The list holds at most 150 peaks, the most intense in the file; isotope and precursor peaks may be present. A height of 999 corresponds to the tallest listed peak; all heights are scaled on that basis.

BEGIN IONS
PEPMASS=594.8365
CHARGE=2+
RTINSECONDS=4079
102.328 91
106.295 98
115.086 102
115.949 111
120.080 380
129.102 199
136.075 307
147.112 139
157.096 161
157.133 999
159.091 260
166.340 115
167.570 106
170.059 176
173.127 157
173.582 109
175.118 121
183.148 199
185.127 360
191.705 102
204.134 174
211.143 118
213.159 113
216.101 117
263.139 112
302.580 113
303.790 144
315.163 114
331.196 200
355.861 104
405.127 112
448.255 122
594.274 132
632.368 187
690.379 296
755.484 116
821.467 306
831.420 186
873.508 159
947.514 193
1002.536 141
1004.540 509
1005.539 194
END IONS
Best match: ALGSGLLEMLGK [99%]
Mods: none
Elemental formula: C52H93N13O16S
Matched intensity: 40%
Source protein: Anoctamin (LOC116308792, A0A6P8J5Z0)
Protein positions: 148-159
Measured neutral mass: 1187.658 Da
Residues whose order the peaks leave open: A1-L2, S4-L6, L7-E8, M9-L10
Interpreted peaks: y1-H2O (129.102), y1 (147.112), a2 (157.133), b2 (185.127), y2 (204.134), int(LGSG) (315.163), y4 (448.255), y6 (690.379), y9 (947.514), y10 (1004.540), y10 iso1 (1005.539)

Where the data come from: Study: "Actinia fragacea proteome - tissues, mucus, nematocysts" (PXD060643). The sample derives from Actinia fragacea. Sample conditions: extract: SDT buffer protein extract, trypsin digest. The peptides come from proteins digested with trypsin. Instrument used: Q Exactive HF.